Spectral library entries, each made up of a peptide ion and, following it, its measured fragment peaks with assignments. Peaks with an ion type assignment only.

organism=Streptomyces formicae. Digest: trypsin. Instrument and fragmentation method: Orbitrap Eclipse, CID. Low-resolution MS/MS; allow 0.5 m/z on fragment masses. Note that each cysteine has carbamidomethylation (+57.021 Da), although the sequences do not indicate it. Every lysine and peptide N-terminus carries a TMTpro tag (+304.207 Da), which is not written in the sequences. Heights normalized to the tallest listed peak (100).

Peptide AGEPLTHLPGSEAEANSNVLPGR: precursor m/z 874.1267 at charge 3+
    mz:329.12, rel_int:9, label:y3
    mz:442.27, rel_int:7, label:y4
    mz:496.78, rel_int:13, label:b7-H2O^2
    mz:505.68, rel_int:30, label:b7^2
    mz:562.34, rel_int:82, label:b3 or b8^2
    mz:747.42, rel_int:14, label:b12^2
    mz:749.37, rel_int:19, label:y15^2
    mz:772.48, rel_int:15, label:b5
    mz:783.37, rel_int:5, label:b13^2
    mz:805.87, rel_int:9, label:y16^2
    mz:839.41, rel_int:10, label:y8-NH3
    mz:847.48, rel_int:10, label:b14^2
    mz:855.54, rel_int:25, label:b6-H2O
    mz:856.41, rel_int:17, label:y8
    mz:927.40, rel_int:5, label:y9
    mz:1010.58, rel_int:8, label:b7
    mz:1029.92, rel_int:4, label:y20^2
    mz:1040.58, rel_int:5, label:b18^2
    mz:1056.60, rel_int:5, label:y10
    mz:1090.04, rel_int:17, label:b19^2
    mz:1123.58, rel_int:14, label:b8
    mz:1127.52, rel_int:8, label:y11
    mz:1146.52, rel_int:38, label:b20^2
    mz:1224.05, rel_int:4, label:b22^2
    mz:1480.69, rel_int:6, label:y15-NH3
    mz:1497.71, rel_int:100, label:y15
    mz:1498.68, rel_int:47, label:y15+i
    mz:1610.72, rel_int:5, label:y16
ID confidence: confident, 99%

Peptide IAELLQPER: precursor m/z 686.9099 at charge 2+
    mz:384.15, rel_int:21, label:y3-NH3
    mz:390.32, rel_int:18, label:a1
    mz:401.18, rel_int:20, label:y3
    mz:418.30, rel_int:51, label:b1
    mz:489.36, rel_int:13, label:b2
    mz:529.28, rel_int:8, label:y4
    mz:618.40, rel_int:43, label:b3
    mz:642.30, rel_int:13, label:y5
    mz:677.90, rel_int:22, label:parent-H2O^2
    mz:731.44, rel_int:24, label:b4
    mz:755.50, rel_int:45, label:y6
    mz:756.35, rel_int:7, label:y6+i
    mz:844.61, rel_int:29, label:b5
    mz:884.52, rel_int:15, label:y7
    mz:944.62, rel_int:8, label:a6
    mz:955.48, rel_int:100, label:y8
    mz:956.49, rel_int:15, label:y8+i
    mz:972.62, rel_int:81, label:b6
    mz:973.58, rel_int:9, label:b6+i
    mz:1198.65, rel_int:33, label:b8
    mz:1199.62, rel_int:5, label:b8+i
ID confidence: confident, 99%

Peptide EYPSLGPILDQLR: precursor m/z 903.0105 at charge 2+
    mz:416.27, rel_int:24, label:y3
    mz:434.22, rel_int:34, label:b1
    mz:569.36, rel_int:11, label:a2
    mz:597.35, rel_int:42, label:b2
    mz:686.32, rel_int:6, label:y12^2
    mz:781.39, rel_int:8, label:b4
    mz:854.44, rel_int:7, label:y7
    mz:876.53, rel_int:13, label:b5-H2O
    mz:893.96, rel_int:15, label:parent-H2O^2
    mz:911.52, rel_int:16, label:y8
    mz:951.46, rel_int:8, label:b6
    mz:1024.56, rel_int:9, label:y9
    mz:1111.57, rel_int:7, label:y10
    mz:1161.65, rel_int:6, label:b8
    mz:1190.64, rel_int:8, label:y11-H2O
    mz:1208.69, rel_int:100, label:y11
    mz:1209.64, rel_int:14, label:y11+i
    mz:1274.67, rel_int:9, label:b9
    mz:1371.80, rel_int:53, label:y12
    mz:1372.74, rel_int:10, label:y12+i
    mz:1389.76, rel_int:44, label:b10
    mz:1390.79, rel_int:5, label:b10+i
    mz:1630.82, rel_int:11, label:b12
ID confidence: confident, 99%

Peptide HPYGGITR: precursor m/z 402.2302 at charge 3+
    mz:380.68, rel_int:11, label:b4^2
    mz:382.18, rel_int:100, label:y7^2
    mz:414.29, rel_int:5, label:a1
    mz:442.28, rel_int:64, label:b1
    mz:443.30, rel_int:9, label:b1+i
    mz:446.27, rel_int:2, label:y4
    mz:503.27, rel_int:26, label:y5
    mz:504.28, rel_int:4, label:y5+i
    mz:666.42, rel_int:6, label:y6
    mz:667.27, rel_int:2, label:y6+i
    mz:763.36, rel_int:3, label:y7
ID confidence: probable, 90%

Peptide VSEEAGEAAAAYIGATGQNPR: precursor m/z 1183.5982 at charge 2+
    mz:376.33, rel_int:6, label:a1
    mz:404.28, rel_int:23, label:b1
    mz:491.34, rel_int:6, label:b2
    mz:571.29, rel_int:12, label:y5
    mz:620.38, rel_int:18, label:b3
    mz:672.33, rel_int:16, label:y6
    mz:721.43, rel_int:5, label:a4
    mz:743.39, rel_int:8, label:y7
    mz:749.43, rel_int:40, label:b4
    mz:783.40, rel_int:5, label:y8-NH3
    mz:800.43, rel_int:93, label:y8
    mz:801.37, rel_int:14, label:y8+i
    mz:820.44, rel_int:38, label:b5
    mz:877.45, rel_int:20, label:b6
    mz:913.50, rel_int:58, label:y9
    mz:914.50, rel_int:11, label:y9+i
    mz:978.52, rel_int:8, label:a7
    mz:1006.50, rel_int:74, label:b7
    mz:1007.50, rel_int:8, label:b7+i
    mz:1076.53, rel_int:81, label:y10
    mz:1077.52, rel_int:82, label:b8
    mz:1078.47, rel_int:9, label:b8+i
    mz:1147.62, rel_int:80, label:y11
    mz:1148.57, rel_int:95, label:b9
    mz:1149.56, rel_int:10, label:b9+i
    mz:1218.62, rel_int:82, label:y12
    mz:1219.59, rel_int:88, label:b10
    mz:1220.61, rel_int:15, label:b10+i
    mz:1289.64, rel_int:66, label:y13
    mz:1290.62, rel_int:100, label:b11
    mz:1291.64, rel_int:10, label:b11+i
    mz:1360.73, rel_int:79, label:y14
    mz:1361.70, rel_int:17, label:y14+i
    mz:1425.64, rel_int:8, label:a12
    mz:1453.72, rel_int:71, label:b12
    mz:1454.64, rel_int:13, label:b12+i
    mz:1489.76, rel_int:21, label:y15
    mz:1490.75, rel_int:6, label:y15+i
    mz:1546.80, rel_int:74, label:y16
    mz:1547.76, rel_int:17, label:y16+i
    mz:1566.76, rel_int:75, label:b13
    mz:1567.78, rel_int:15, label:b13+i
    mz:1617.78, rel_int:62, label:y17
    mz:1618.76, rel_int:17, label:y17+i
    mz:1623.80, rel_int:9, label:b14
    mz:1694.82, rel_int:16, label:b15
    mz:1728.77, rel_int:5, label:y18-H2O
    mz:1746.79, rel_int:37, label:y18
    mz:1747.82, rel_int:9, label:y18+i
    mz:1795.85, rel_int:11, label:b16
    mz:1875.83, rel_int:15, label:y19
    mz:1876.83, rel_int:4, label:y19+i
    mz:1944.85, rel_int:5, label:y20-H2O
    mz:1945.78, rel_int:4, label:y20-H2O+i
    mz:1962.88, rel_int:78, label:y20
    mz:1963.89, rel_int:28, label:y20+i
    mz:1980.95, rel_int:7, label:b18
ID confidence: confident, 99%